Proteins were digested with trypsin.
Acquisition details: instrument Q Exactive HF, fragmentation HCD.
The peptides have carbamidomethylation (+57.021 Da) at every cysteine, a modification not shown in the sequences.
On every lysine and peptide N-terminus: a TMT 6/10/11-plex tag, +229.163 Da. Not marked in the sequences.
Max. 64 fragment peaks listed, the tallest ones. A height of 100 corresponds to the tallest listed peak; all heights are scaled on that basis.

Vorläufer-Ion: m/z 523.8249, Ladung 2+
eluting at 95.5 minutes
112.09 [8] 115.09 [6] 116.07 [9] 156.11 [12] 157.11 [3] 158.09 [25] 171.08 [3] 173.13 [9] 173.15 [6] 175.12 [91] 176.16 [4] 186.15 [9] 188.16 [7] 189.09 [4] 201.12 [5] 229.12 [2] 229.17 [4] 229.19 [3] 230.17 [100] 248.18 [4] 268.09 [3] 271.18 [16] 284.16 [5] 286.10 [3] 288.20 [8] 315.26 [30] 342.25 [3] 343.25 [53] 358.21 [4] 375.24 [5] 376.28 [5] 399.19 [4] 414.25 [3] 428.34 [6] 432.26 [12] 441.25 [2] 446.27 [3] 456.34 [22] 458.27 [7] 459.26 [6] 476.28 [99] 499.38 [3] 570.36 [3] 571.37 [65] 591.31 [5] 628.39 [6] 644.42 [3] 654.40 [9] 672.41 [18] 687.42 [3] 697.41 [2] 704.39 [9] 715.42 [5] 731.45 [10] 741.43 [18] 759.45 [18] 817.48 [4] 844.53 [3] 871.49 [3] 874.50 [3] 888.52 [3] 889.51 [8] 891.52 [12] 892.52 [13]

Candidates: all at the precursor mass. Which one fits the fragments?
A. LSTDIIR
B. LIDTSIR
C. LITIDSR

Select B (LIDTSIR).

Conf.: 0.99
Peak labels: 230.17 -> tag ion; 476.28 -> y4+; 175.12 -> y1+; 571.37 -> b3+; 343.25 -> b1+; 315.26 -> a1+; 158.09 -> y1-NH3+; 456.34 -> b2+; 759.45 -> b5+; 741.43 -> b5-H2O+; 672.41 -> b4+; 271.18 -> y2-NH3+; 731.45 -> a5+; 654.40 -> b4-H2O+; 704.39 -> y6+; 173.13 -> int. SI-CO; 112.09 -> immonium R-NH3; 288.20 -> y2+; 458.27 -> y4-H2O+; 428.34 -> a2+; 459.26 -> y4-NH3+; 201.12 -> int. SI; 591.31 -> y5+; 375.24 -> y3+; 189.09 -> int. TS; 358.21 -> y3-NH3+; 157.11 -> y1-H2O+; 644.42 -> a4+; 171.08 -> int. TS-H2O; 229.12 -> int. ID